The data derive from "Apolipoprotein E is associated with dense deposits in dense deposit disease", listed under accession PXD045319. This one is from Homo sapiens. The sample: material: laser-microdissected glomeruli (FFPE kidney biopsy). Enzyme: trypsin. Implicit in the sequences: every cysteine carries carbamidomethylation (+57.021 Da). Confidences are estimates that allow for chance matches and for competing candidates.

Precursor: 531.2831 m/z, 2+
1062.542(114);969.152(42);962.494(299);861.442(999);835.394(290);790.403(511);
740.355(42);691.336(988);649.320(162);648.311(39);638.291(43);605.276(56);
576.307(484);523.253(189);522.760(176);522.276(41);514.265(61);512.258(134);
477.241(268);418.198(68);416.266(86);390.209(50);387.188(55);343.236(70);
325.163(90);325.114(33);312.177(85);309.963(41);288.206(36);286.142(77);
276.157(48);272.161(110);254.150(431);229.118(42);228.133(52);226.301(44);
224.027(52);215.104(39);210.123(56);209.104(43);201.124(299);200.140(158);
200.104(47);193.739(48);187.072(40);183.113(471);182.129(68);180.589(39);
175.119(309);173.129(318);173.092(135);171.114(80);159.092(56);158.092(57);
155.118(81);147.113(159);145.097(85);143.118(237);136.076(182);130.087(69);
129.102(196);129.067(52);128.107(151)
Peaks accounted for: y1 at 175.119 | y3 at 390.209 | y4 at 477.241 | y5 at 576.307 | y6 at 691.336 | y7 at 790.403 | y8 at 861.442 | y9 at 962.494 | b2 at 201.124 | b3 at 272.161 | y1-NH3 at 158.092 | b2-H2O at 183.113 | b3-H2O at 254.150 | a2 at 173.129 | precursor-H2O²⁺ at 522.276 | int. AV-CO at 143.118 | int. TA-CO at 145.097 | int. AV at 171.114 | int. TA at 173.092 | int. VD at 215.104 | int. AVD at 286.142 | int. TAVD at 387.188
Match: VTAVDVSTNR, 0.99
Modified residues: none
Theoretical neutral mass: 1060.5513 Da
Bonds covered: 8 of 9
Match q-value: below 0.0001
Observed mass: 1060.552 Da
Residues the ladder does not order: T8-N9